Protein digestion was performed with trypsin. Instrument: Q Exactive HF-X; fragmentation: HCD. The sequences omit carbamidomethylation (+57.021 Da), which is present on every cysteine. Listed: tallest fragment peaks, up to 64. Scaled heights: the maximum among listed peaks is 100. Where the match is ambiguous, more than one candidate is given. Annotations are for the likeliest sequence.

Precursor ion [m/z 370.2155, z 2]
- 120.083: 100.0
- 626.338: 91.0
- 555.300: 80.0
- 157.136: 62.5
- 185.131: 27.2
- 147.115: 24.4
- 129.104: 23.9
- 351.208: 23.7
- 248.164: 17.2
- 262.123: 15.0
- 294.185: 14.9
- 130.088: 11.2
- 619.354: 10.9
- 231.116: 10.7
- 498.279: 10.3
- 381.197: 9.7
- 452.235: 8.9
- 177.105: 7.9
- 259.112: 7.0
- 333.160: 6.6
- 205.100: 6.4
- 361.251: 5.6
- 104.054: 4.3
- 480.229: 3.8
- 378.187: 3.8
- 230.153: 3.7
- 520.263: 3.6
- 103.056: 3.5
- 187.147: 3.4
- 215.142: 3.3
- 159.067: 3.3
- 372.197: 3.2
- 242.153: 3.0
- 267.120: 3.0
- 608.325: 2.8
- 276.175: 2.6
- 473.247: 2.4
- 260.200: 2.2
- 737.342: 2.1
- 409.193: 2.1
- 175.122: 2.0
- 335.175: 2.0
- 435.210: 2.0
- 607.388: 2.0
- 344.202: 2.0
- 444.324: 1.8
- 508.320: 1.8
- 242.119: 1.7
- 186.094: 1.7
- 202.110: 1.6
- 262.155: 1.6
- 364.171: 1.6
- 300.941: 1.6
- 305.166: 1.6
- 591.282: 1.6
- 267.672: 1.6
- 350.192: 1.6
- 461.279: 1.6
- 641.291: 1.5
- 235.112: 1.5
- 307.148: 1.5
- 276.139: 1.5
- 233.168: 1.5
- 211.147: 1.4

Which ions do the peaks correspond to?
m/z 120.08: imm F
m/z 626.34: y6+
m/z 555.30: y5+
m/z 157.14: a2+
m/z 185.13: b2+
m/z 147.12: y1+
m/z 129.10: y1-H2O+
m/z 351.21: y3+
m/z 262.12: int. GFG
m/z 294.19: y2+
m/z 130.09: y1-NH3+
m/z 498.28: y4+
m/z 177.11: int. GF-CO
m/z 333.16: int. AGFG
m/z 205.10: int. GF
m/z 242.15: b3+
m/z 276.18: y2-H2O+
m/z 409.19: int. GFGF
m/z 276.14: int. AGF

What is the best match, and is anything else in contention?
LAGFGFK
Probability: 0.99

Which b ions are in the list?
b2 and b3.

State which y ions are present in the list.
y1, y2, y3, y4, y5 and y6.

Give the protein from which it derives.
ABC transporter ATP-binding protein/permease (MX635_04780, A0AAW8R7M5, Carnobacterium divergens), residues 244 to 250 (not unique: other genes encoding it, 1).